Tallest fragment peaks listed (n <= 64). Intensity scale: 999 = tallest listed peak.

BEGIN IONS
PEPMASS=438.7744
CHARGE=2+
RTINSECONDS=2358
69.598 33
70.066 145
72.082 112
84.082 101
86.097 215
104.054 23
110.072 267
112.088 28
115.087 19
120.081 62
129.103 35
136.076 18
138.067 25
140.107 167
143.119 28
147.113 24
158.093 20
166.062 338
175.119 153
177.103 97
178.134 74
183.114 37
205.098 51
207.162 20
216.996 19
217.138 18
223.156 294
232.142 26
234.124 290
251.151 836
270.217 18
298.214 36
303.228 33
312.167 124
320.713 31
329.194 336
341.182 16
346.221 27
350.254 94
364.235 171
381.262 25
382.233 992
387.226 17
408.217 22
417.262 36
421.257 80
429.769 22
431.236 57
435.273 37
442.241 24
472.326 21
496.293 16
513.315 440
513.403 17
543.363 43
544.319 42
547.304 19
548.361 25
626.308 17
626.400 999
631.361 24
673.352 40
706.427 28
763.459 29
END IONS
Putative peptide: LHLK(+56.03)PGR (confidence 90%)
PTMs: propionylation on K4 | Chemical formula: C40H69N13O9 | Error: +0.1 ppm | Matched intensity: 70% | Bonds covered: 6 of 6 | From protein: Inter-alpha-trypsin inhibitor heavy chain H2 (Fragments) (ITIH2, P56651) | Residues: 18-24 | Taxon: Bos taurus | Stretches of unproven order: none
Peak identities:
ion	m/z
imm. P	70.066
imm. L/I	86.097
imm. H	110.072
imm. R-NH3	112.088
y(1)-NH3	158.093
y(1)	175.119
a(2)	223.156
y(2)	232.142
b(2)	251.151
internal LK(+56.03)-CO	270.217
internal LK(+56.03)	298.214
y(3)-NH3	312.167
y(3)	329.194
b(3)-H2O	346.221
b(3)	364.235
y(6)++	382.233
parent-H2O++	429.769
internal HLK(+56.03)	435.273
y(4)-NH3	496.293
y(4)	513.315
b(4)	548.361
y(5)	626.400
y(6)	763.459

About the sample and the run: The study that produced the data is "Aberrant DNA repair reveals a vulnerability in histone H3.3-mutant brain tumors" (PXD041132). Organism of origin: Homo sapiens. Sample details: strain: U2OS; material: cells (histone gel bands from total extract). The sample was digested using trypsin. Instrument: Q Exactive HF (fragmentation by HCD).